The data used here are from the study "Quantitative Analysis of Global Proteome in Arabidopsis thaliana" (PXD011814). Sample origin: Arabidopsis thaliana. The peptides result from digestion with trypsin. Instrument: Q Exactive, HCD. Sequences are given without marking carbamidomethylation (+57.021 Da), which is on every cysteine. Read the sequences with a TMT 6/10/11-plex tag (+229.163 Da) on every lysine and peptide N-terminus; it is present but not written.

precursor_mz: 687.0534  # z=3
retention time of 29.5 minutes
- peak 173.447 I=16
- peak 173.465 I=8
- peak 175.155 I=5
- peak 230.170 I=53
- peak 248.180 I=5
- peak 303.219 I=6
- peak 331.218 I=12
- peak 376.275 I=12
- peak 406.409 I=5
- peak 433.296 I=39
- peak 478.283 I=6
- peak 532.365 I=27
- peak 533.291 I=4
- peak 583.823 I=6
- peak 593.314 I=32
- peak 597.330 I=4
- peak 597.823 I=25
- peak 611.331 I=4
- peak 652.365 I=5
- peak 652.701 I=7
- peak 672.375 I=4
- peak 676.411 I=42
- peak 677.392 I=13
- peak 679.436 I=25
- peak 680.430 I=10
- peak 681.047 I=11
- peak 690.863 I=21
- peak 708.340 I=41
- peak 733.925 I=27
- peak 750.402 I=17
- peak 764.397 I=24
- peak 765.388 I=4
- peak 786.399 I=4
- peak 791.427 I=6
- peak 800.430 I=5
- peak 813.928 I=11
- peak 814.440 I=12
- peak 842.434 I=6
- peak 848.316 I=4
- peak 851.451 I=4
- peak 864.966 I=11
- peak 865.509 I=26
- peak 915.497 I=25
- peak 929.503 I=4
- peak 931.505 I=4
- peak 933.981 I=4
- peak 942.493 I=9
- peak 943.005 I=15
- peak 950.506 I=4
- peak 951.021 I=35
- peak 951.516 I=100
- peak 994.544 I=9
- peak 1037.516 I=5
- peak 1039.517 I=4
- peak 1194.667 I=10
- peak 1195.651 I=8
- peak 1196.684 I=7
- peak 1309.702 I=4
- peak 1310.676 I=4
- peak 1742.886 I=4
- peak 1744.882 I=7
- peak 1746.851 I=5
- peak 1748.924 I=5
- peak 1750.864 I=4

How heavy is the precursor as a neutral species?
A neutral mass of 2058.138 Da follows from (m/z − 1.00728) × 3.

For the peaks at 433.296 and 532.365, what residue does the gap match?
Taking the difference yields 99.069, in agreement with valine (V), residue mass 99.068.

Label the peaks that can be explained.
- y1, 376.275
- y2, 433.296
- y3, 532.365
- y4, 679.436
- y5, 865.509
- y6, 994.544
- y7++, 676.411
- y8++, 733.925
- y9++, 791.427
- y10++, 864.966
- b1, 331.218
- b2, 478.283
- b3, 593.314
- b4, 708.340
- b6++, 597.823
- b7++, 690.863
- b8++, 764.397
- b9++, 813.928
- b10++, 842.434
- a1, 303.219
- prec-H2O+++, 681.047
- tag ion, 230.170

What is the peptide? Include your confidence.
  TFDDKEWFVGK [secure, 99%]

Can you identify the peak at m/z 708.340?
That peak, m/z 708.340, is b4: the first 4 residues (TFDD), charge 1+.

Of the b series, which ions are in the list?
b1, b2, b3, b4, b6, b7, b8, b9 and b10.

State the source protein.
Polyadenylate-binding protein 8 (PAB8, Q9FXA2), residues 288 to 298; it is shared, with other genes numbering 3.